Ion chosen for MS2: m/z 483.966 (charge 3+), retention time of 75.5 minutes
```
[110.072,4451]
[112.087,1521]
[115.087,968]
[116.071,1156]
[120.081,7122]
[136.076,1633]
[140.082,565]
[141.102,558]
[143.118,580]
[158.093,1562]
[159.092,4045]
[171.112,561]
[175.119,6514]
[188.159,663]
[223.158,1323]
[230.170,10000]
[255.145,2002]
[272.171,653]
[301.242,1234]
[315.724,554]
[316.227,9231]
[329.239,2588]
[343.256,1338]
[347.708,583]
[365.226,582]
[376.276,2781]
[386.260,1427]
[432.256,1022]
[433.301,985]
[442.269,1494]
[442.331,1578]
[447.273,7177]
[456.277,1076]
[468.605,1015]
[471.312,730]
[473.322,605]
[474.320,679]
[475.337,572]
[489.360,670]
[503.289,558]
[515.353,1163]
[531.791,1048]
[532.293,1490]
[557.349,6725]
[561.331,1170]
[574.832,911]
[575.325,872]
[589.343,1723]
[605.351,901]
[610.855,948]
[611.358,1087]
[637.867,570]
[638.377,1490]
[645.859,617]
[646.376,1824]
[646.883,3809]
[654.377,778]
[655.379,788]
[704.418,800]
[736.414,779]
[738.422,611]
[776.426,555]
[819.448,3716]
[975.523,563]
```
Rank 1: [TMT6plex]-VLDFDVK[TMT6plex]R - confident
Formula: C61[13C]8H114N14[15N]2O17
Matched intensity: 51%
Bond coverage: 5 of 7
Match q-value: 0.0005
Protein: E3 ubiquitin-protein ligase HUWE1 (Huwe1, Q7TMY8)
Position in protein: 3994-4001
Species: Mus musculus
Precursor neutral mass: 1448.876 Da
Marked peaks: cleaved tag at 230.170, y3^2 at 316.227, y5^2 at 447.273, immonium F at 120.081, b3 at 557.349, y1 at 175.119, b5 at 819.448, b1 at 329.239, y1-17 at 158.093, immonium R-17 at 112.087, a1 at 301.242, y7^2 at 561.331, y2-17 at 515.353, b4 at 704.418, y4-17^2 at 365.226

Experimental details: The sample under study is from Mus musculus. Sample conditions: material: bone marrow myeloid progenitor cells (Lineage- Sca1- Kit+); genotypes mixed: control (Elp3 floxed) and Elp3-deficient (Elp3 floxed vav-iCre), 3 each. The peptides result from digestion with trypsin. MS instrument: Q Exactive.